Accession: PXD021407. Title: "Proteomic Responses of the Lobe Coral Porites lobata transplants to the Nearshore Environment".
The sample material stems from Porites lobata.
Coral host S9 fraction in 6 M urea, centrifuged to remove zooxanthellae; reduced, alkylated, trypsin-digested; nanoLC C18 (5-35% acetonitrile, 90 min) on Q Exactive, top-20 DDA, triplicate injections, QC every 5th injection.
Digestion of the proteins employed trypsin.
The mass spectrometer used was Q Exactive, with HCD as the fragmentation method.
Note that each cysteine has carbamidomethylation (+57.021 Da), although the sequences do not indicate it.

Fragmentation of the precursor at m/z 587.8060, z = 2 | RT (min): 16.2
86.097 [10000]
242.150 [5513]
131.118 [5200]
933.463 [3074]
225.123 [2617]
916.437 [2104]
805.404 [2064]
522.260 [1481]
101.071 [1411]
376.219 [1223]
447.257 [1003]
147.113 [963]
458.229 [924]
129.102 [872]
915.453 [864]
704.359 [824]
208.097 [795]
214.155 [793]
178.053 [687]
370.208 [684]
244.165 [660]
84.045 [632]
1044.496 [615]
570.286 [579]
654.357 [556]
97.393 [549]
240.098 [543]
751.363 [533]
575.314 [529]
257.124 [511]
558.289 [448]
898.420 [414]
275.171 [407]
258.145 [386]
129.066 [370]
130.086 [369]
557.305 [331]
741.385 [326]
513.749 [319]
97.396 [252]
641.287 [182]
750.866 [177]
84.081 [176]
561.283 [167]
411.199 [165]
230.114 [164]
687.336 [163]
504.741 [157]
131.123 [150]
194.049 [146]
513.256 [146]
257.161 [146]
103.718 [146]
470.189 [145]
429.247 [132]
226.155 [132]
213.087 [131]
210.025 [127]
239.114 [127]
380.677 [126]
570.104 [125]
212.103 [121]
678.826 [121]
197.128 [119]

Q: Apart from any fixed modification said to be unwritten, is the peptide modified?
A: No modification to report.

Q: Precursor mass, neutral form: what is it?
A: It comes to 1173.597 Da, via (m/z − 1.00728) × 2.

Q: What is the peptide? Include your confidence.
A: LQQTEQATQK
Conf.: firm
Other contenders: none found

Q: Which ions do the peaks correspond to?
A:
147.113: y1
275.171: y2
376.219: y3
447.257: y4
575.314: y5
704.359: y6
805.404: y7
933.463: y8
242.150: b2
370.208: b3
129.102: y1-H2O
130.086: y1-NH3
257.161: y2-H2O
258.145: y2-NH3
429.247: y4-H2O
557.305: y5-H2O
558.289: y5-NH3
687.336: y6-NH3
915.453: y8-H2O
916.437: y8-NH3
458.229: y8-H2O^2+
1044.496: y9-NH3
522.260: y9-H2O^2+
225.123: b2-NH3
214.155: a2
212.103: internal QT-H2O
230.114: internal QT
257.124: internal QQ
84.045: imm(E-H2O)
84.081: imm(K-NH3)
86.097: imm(L/I)
101.071: imm(Q)

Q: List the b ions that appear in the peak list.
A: b2 and b3.